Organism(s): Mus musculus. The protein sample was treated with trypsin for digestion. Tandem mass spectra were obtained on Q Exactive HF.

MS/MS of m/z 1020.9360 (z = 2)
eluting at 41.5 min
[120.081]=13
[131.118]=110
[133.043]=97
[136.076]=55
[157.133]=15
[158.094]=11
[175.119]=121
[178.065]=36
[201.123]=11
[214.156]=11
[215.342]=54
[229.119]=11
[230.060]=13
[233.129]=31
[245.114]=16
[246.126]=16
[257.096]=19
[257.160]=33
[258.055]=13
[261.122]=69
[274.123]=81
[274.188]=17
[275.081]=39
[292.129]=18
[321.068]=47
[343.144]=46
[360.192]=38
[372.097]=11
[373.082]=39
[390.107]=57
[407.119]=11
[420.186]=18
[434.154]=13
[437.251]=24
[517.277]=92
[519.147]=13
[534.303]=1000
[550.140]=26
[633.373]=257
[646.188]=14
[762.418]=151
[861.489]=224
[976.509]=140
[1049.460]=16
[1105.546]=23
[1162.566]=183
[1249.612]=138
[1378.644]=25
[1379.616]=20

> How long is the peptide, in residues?
Residue count: 17.

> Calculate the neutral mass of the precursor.
Taking the proton mass 1.00728 off the m/z and then multiplying by 2 gives 2039.857 Da.

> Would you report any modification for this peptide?
Yes, the following: carbamidomethylation on C2 and carbamidomethylation on C3.

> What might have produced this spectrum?
LC(cam)C(cam)NDESGEDVEVPYVR
Confidence in the match: 0.99
Other possibilities: -

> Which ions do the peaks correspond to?
175.12 -> y1 +R; 274.19 -> y2 +V; 437.25 -> y3 +Y; 534.30 -> y4 +P; 633.37 -> y5 +V; 762.42 -> y6 +E; 861.49 -> y7 +V; 976.51 -> y8 +D; 1105.55 -> y9 +E; 1162.57 -> y10 +G; 1249.61 -> y11 +S; 1378.64 -> y12 +E; 274.12 -> b2 +LC(cam); 434.15 -> b3 +C(cam); 158.09 -> y1-NH3; 257.16 -> y2-NH3; 517.28 -> y4-NH3; 646.19 -> b5-NH3; 246.13 -> a2; 201.12 -> int VE-CO; 229.12 -> int VE; 233.13 -> int PY-CO; 261.12 -> int PY; 275.08 -> int C(cam)N; 321.07 -> int C(cam)C(cam); 360.19 -> int VPY; 390.11 -> int C(cam)ND; 519.15 -> int C(cam)NDE; 550.14 -> int C(cam)C(cam)ND; 133.04 -> immonium C(cam); 136.08 -> immonium Y

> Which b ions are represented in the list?
b2 and b3.